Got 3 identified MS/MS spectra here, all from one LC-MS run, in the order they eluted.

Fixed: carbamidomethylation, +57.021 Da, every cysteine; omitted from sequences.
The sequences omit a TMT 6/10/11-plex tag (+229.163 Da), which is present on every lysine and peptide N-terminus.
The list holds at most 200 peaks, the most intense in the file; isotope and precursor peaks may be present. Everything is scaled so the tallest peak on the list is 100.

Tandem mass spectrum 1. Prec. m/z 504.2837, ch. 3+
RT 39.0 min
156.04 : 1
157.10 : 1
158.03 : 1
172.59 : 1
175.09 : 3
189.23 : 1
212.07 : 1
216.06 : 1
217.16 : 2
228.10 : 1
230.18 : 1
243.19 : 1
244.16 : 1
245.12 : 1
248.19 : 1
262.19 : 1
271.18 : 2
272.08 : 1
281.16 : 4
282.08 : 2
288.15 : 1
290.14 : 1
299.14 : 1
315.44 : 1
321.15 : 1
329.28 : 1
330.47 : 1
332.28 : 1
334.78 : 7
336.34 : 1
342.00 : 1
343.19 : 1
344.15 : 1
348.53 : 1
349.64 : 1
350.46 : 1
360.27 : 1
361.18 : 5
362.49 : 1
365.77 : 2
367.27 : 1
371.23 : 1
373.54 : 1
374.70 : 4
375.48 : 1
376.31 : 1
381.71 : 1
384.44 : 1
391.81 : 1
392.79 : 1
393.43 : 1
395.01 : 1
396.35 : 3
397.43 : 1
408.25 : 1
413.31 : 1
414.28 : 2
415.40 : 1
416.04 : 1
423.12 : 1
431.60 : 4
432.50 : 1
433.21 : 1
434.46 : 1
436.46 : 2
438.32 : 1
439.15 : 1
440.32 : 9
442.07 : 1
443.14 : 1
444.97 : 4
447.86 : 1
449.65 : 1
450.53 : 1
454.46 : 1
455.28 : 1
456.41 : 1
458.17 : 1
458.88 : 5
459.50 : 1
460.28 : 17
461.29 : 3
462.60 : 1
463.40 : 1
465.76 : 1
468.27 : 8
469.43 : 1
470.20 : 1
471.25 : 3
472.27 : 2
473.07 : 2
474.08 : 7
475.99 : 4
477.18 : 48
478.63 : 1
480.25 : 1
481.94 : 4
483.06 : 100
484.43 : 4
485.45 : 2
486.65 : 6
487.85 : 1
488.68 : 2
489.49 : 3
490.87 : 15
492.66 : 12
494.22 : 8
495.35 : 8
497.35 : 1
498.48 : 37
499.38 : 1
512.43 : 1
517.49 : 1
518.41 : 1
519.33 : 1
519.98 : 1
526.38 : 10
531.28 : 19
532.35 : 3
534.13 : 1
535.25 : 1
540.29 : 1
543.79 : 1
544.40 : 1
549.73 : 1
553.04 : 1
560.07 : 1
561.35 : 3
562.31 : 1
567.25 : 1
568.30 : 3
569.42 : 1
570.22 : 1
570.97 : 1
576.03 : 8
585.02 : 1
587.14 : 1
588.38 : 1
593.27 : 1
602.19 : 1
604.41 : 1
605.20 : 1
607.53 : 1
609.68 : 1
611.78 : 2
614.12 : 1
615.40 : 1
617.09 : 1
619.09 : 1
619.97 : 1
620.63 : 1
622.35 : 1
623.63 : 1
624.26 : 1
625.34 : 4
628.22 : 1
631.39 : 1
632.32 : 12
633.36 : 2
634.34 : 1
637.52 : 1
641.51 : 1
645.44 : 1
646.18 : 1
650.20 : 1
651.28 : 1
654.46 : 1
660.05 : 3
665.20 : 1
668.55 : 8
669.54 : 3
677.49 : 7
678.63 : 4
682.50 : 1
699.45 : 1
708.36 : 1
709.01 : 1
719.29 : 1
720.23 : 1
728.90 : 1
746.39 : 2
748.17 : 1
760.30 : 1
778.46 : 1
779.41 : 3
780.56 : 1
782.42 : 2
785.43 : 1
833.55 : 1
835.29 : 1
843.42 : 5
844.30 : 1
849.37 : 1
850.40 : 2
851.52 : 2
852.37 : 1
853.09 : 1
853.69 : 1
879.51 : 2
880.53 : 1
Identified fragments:
ion	m/z
y1	175.09
y6++	334.78
y3	361.18
b2	414.28
b2 13C	415.40
y8++	440.32
y4	460.28
y4 13C	461.29
b7++	490.87
precursor-H2O+++	498.48
b8++	526.38
y5	531.28
y5 13C	532.35
b3	561.35
b3 13C	562.31
b10++	625.34
b4	632.32
b4 13C	633.36
y7	782.42
b6	843.42
b6 13C	844.30
y8	879.51
y8 13C	880.53
Best match: LAM(ox)APNHAVVSR
Assignment confidence: near certain
Protein: Lactotransferrin (LTF, P02788)
Order taken from the database: L1-A2

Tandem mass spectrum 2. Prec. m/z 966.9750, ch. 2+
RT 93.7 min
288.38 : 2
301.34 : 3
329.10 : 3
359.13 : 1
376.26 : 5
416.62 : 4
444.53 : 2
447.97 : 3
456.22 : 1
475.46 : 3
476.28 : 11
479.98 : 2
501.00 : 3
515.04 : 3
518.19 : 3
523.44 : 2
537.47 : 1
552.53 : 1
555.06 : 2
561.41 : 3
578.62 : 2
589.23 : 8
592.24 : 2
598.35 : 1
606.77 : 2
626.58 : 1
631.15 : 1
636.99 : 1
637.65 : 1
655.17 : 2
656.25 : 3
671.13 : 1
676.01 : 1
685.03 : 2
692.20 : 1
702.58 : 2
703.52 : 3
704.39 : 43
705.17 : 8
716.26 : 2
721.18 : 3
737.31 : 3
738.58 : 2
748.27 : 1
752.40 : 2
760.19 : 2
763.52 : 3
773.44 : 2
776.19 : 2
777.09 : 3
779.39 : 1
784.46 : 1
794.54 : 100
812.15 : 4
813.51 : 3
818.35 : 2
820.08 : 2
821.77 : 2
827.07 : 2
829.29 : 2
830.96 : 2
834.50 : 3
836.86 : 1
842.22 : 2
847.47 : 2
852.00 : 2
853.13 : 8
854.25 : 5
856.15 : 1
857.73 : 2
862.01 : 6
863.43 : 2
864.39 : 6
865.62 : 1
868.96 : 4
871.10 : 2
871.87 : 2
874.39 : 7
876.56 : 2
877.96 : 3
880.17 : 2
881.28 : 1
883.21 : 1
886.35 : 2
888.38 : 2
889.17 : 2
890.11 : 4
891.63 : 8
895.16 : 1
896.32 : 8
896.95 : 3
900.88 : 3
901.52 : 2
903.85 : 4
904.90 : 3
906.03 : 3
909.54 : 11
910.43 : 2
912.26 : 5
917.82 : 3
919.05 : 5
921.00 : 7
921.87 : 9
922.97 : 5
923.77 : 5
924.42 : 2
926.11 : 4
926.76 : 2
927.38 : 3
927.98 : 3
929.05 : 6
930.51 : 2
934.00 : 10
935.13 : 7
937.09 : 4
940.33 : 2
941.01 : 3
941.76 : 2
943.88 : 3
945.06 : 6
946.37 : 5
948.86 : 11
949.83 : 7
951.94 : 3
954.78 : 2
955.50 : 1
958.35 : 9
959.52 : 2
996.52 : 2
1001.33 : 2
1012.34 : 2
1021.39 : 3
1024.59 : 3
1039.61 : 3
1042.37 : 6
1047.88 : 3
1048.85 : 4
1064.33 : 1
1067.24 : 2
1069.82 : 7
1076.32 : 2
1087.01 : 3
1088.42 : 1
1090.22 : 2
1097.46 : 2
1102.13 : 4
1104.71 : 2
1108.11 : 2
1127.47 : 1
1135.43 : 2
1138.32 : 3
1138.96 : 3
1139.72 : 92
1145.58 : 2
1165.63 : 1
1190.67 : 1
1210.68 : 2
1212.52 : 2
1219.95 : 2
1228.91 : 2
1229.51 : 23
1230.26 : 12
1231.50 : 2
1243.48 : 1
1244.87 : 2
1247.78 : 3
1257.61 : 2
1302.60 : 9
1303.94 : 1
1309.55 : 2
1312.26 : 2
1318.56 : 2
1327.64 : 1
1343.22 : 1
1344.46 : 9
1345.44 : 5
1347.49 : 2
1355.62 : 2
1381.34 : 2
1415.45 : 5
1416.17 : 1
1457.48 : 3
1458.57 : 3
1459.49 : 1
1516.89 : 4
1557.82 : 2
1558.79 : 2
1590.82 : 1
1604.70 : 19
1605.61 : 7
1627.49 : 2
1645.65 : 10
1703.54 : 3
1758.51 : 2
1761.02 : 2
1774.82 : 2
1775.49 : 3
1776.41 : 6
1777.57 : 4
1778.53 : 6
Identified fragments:
ion	m/z
y2	288.38
a1	301.34
b1	329.10
b2	476.28
y4	518.19
a3	561.41
b3	589.23
b4	704.39
y6	794.54
b5	864.39
y7-H2O	891.63
y7	909.54
y7 13C	910.43
b6	1024.59
b7	1139.72
y9-NH3	1212.52
y9	1229.51
b8	1302.60
y10	1344.46
y10 13C	1345.44
y12	1604.70
y12 13C	1605.61
b11	1645.65
Best match: VFLDCCN(deam)YITELR
Assignment confidence: near certain
Protein: Complement C3 (C3, P01024)
Order taken from the database: T10-E11, L12-R13

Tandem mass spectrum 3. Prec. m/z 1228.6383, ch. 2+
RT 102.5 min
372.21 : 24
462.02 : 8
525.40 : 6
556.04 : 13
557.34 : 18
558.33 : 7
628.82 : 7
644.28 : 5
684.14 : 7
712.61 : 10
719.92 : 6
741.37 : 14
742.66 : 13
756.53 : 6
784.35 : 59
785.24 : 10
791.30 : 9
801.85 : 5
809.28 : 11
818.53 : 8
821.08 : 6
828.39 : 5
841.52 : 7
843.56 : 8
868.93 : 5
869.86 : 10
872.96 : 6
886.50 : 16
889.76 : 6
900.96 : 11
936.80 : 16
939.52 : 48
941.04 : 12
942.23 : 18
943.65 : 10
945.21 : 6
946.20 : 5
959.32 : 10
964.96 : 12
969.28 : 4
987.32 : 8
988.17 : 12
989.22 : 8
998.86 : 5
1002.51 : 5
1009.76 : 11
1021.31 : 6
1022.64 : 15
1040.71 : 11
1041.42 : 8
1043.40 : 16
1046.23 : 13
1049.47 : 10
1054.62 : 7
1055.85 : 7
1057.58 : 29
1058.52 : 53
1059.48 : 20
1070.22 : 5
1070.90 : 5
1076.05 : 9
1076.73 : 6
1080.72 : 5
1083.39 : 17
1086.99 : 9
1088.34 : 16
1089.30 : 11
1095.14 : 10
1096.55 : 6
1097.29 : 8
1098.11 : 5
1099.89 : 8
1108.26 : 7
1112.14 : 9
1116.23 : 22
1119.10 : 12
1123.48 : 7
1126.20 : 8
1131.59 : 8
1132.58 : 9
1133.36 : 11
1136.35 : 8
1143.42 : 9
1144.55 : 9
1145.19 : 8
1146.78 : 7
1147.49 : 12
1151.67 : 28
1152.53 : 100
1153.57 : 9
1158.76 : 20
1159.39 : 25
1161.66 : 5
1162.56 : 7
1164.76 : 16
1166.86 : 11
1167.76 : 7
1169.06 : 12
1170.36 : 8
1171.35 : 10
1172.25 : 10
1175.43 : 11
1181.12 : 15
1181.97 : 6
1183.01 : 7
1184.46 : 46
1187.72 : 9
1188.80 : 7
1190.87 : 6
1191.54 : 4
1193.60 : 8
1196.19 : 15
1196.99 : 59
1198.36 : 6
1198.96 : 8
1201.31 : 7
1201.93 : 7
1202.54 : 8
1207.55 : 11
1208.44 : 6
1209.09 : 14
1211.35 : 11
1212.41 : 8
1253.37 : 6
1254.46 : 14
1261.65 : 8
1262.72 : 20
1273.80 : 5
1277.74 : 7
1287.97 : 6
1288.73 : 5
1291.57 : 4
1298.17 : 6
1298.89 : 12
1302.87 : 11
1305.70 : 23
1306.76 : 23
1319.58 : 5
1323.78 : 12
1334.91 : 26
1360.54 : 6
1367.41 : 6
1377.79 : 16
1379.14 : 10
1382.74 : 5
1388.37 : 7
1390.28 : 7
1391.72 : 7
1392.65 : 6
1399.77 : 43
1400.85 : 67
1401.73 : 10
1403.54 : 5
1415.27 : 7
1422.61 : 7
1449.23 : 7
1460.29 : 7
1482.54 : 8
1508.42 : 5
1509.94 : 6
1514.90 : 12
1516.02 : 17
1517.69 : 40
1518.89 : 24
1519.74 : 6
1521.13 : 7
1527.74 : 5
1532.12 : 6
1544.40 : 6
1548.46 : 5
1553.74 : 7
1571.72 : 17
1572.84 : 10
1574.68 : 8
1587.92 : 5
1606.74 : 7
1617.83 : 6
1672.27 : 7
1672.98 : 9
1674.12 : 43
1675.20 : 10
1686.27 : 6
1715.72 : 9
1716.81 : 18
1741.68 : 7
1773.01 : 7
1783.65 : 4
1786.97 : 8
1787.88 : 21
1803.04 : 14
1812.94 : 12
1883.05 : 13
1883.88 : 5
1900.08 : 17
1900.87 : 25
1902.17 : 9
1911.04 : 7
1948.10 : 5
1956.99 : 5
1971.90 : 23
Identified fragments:
ion	m/z
b2	372.21
y5	557.34
y5 13C	558.33
y7	741.37
a5	756.53
b5	784.35
b5 13C	785.24
y9	939.52
y10	1054.62
b8	1057.58
y11	1151.67
b9	1158.76
y12	1298.89
b10	1305.70
b10 13C	1306.76
y13-NH3	1382.74
y13	1399.77
y14	1514.90
b12	1517.69
b12 13C	1518.89
y15-H2O	1553.74
y15	1571.72
y15 13C	1572.84
y16	1672.98
b14	1715.72
b15	1786.97
b16	1900.08
Best match: AAPWETGDTFPDVVAIAPDVR
Assignment confidence: near certain
Protein: N-acetylmuramoyl-L-alanine amidase (PGLYRP2, Q96PD5)
Order taken from the database: A1-A2, P3-E5, A17-R21

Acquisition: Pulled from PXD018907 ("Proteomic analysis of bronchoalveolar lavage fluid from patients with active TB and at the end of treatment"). The sample originates from Homo sapiens. Sample conditions: material: bronchoalveolar lavage fluid supernatant; mixed groups: active TB pretreatment and end of treatment in one TMT set; extract: albumin and IgG depleted, C18 StageTip fractionated peptides; fraction: fraction 4. The enzyme used for digestion was trypsin. Acquired on Orbitrap Fusion Lumos with CID. Expect fragment mass errors of up to 0.5 m/z.